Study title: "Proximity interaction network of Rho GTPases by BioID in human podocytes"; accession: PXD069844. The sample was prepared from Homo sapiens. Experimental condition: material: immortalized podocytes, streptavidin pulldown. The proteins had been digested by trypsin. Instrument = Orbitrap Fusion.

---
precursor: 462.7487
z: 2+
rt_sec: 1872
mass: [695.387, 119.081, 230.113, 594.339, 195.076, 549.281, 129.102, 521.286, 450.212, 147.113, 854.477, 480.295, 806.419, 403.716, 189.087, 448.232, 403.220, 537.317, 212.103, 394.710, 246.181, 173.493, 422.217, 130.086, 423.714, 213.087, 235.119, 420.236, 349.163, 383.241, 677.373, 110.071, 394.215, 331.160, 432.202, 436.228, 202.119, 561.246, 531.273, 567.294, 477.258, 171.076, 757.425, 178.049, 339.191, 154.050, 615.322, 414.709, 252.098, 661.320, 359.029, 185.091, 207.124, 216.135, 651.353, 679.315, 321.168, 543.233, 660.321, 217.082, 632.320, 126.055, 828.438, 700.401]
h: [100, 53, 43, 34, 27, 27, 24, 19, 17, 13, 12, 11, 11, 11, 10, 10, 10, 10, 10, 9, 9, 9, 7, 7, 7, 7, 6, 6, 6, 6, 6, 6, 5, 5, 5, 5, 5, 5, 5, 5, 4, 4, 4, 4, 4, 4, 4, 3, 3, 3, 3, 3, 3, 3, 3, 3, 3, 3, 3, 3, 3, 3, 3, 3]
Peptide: TQTGGPHVK (0.99)
Modifications: none | Chemical formula: C39H65N13O13 | Theoretical neutral mass: 923.4825 Da | Precursor mass error: +0.4 ppm | Intensity explained: 53% | Cleavages seen: 7 of 8 | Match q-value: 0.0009 | Protein match: Filamin-A (FLNA, P21333) | Organism: Homo sapiens | Neutral mass: 923.483 Da | Termini: one end was not made by the enzyme
Fragment annotation: {"imm(H)": 110.071, "y1-H2O": 129.102, "y1-NH3": 130.086, "y1": 147.113, "a2": 202.119, "int. PH-CO": 207.124, "b2-H2O": 212.103, "b2-NH3": 213.087, "b2": 230.113, "int. PH": 235.119, "y2": 246.181, "b3": 331.160, "y7-H2O 2+": 339.191, "int. GGPH": 349.163, "y3": 383.241, "y8-H2O 2+": 403.220, "y8-NH3 2+": 403.716, "y4": 480.295, "y5": 537.317, "y6": 594.339, "y7-H2O": 677.373, "b7": 679.315, "y7": 695.387, "y8-NH3": 806.419}